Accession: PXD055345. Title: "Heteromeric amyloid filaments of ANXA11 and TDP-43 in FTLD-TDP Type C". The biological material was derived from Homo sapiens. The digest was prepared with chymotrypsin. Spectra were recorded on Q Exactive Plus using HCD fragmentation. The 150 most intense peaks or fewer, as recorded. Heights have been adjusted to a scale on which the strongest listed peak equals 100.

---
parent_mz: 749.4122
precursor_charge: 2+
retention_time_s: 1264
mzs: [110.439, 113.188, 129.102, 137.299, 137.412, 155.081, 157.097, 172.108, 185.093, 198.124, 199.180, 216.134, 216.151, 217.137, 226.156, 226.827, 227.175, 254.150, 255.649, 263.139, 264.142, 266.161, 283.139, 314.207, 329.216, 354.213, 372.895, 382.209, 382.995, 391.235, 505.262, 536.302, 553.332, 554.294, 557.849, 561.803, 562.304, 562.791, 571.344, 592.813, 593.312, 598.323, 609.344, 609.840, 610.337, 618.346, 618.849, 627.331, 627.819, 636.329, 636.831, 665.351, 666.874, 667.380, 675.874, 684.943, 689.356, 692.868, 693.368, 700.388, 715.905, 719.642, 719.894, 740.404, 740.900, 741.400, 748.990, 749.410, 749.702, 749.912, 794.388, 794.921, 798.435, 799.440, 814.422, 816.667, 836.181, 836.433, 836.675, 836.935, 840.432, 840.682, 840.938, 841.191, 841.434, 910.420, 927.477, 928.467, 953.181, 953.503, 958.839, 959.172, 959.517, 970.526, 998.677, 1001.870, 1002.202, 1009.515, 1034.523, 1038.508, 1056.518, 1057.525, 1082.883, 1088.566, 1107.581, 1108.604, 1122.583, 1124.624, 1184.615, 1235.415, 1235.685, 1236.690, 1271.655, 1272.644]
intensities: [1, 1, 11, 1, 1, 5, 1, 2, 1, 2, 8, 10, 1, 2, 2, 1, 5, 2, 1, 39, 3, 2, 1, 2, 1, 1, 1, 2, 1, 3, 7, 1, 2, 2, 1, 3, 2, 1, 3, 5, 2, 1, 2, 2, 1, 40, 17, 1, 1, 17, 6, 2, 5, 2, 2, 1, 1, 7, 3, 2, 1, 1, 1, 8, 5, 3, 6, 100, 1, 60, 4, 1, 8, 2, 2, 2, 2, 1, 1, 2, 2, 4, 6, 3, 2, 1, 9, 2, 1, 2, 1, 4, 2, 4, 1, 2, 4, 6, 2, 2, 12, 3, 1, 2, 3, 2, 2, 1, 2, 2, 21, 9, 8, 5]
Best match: ILSKEEGGRHKPF (prob. 99%)
Formula: C67H108N20O19
Calculated monoisotopic mass: 1496.8100 Da
Bonds covered: 11 of 12
Source protein: Elongation factor Tu, mitochondrial (TUFM, P49411)
Residues: 361-373
Protein's organism: Homo sapiens
Order taken from the database: none
Ions assigned: int SK-H2O = 198.124, a2 = 199.180, int SK = 216.134, int SK isotope = 217.137, int KP = 226.156, b2 = 227.175, y2 = 263.139, y2 isotope = 264.142, int HK = 266.161, b3 = 314.207, int LSK = 329.216, y3 = 391.235, b5-H2O = 553.332, b10²⁺ = 554.294, b5 = 571.344, y10²⁺ = 592.813, y10²⁺ isotope = 593.312, b11-H2O²⁺ = 609.344, b11²⁺ = 618.346, b11²⁺ isotope = 618.849, y11-NH3²⁺ = 627.819, y11²⁺ = 636.329, y11²⁺ isotope = 636.831, b12²⁺ = 666.874, b12²⁺ isotope = 667.380, y12²⁺ = 692.868, y12²⁺ isotope = 693.368, b6 = 700.388, precursor-H2O²⁺ = 740.404, precursor-H2O²⁺ isotope = 740.900, precursor-H2O²⁺ 2nd isotope = 741.400, precursor²⁺ = 749.410, precursor²⁺ isotope = 749.912, y7 = 798.435, y7 isotope = 799.440, b8 = 814.422, y8 = 927.477, b9-NH3 = 953.503, b9 = 970.526, y9-H2O = 1038.508, y9 = 1056.518, y9 isotope = 1057.525, b10 = 1107.581, y10 = 1184.615, b11 = 1235.685, b11 isotope = 1236.690, y11 = 1271.655